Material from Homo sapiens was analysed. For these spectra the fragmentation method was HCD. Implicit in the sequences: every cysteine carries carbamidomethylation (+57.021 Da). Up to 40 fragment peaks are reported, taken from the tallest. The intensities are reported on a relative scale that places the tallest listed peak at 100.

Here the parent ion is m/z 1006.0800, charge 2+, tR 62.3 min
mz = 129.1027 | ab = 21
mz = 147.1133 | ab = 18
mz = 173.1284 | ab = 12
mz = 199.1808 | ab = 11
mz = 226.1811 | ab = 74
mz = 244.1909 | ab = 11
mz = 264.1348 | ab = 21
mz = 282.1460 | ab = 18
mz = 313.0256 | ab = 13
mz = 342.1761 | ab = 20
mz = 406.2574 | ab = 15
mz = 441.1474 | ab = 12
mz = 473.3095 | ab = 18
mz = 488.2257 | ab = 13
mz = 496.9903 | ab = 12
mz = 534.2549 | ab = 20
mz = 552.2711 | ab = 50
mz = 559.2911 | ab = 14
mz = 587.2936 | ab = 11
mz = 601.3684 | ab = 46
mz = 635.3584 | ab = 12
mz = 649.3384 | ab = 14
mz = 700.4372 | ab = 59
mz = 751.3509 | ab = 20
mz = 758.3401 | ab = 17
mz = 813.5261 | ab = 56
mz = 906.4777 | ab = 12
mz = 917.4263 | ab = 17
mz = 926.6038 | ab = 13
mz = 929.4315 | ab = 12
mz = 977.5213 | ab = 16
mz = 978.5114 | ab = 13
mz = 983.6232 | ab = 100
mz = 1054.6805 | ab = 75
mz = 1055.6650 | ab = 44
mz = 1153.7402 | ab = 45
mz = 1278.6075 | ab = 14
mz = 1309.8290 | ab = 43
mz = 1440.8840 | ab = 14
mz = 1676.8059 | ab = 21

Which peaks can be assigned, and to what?
- y1-H2O, 129.1027
- y1, 147.1133
- internal-VQN, 342.1761
- y4, 473.3095
- y5, 601.3684
- y6, 700.4372
- y7, 813.5261
- y8, 926.6038
- y9, 983.6232
- y10, 1054.6805
- y11, 1153.7402
- y13, 1309.8290
- y14, 1440.8840

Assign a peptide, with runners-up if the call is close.
ASLPTTMGVVAGILVQNVLK, 90%

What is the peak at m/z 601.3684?
The peak at m/z 601.3684 is assigned to y5, which represents the last 5 residues (QNVLK), charge 1+.

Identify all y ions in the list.
y1, y4, y5, y6, y7, y8, y9, y10, y11, y13 and y14.

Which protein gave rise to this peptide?
Ubiquitin-like modifier-activating enzyme 5 (UBA5, Q9GZZ9), residues 252 to 271.

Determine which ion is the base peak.
m/z 983.6232 is identified as y9, representing the last 9 residues (GILVQNVLK), charge 1+.